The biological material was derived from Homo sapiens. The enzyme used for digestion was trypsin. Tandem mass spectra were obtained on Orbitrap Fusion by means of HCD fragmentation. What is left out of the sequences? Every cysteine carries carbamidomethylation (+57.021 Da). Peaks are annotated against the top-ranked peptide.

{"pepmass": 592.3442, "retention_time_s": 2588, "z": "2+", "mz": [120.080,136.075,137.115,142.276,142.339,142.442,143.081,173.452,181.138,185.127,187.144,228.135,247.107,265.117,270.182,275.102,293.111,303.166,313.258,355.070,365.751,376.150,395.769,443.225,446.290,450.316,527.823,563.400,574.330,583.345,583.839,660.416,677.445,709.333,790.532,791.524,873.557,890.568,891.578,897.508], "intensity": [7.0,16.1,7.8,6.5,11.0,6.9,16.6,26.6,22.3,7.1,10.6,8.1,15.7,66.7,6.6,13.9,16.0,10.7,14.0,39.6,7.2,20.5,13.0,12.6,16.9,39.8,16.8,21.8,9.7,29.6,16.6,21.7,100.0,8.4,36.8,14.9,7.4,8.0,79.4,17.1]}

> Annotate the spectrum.
181.14 y1 +R(+6); 313.26 y2 +K(+4); 450.32 y3 +H; 563.40 y4 +I; 677.45 y5 +N; 790.53 y6 +I; 395.77 y6²⁺; 891.58 y7 +T; 446.29 y7²⁺; 527.82 y8²⁺ +Y; 293.11 b2 +EY; 660.42 y5-NH3; 873.56 y7-H2O; 275.10 b2-H2O; 376.15 b3-H2O; 265.12 a2; 583.35 precursor-H2O²⁺; 583.84 precursor-NH3²⁺; 228.14 int. IN; 136.08 immonium Y

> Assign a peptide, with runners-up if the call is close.
EYTINIHK(+4)R(+6)
Assignment confidence: 99%

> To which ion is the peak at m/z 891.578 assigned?
m/z 891.578 = y7; the last 7 residues (TINIHKR), charge 1+.

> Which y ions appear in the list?
y1, y2, y3, y4, y5, y6, y7 and y8.

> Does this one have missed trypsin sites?
Missed sites: 0.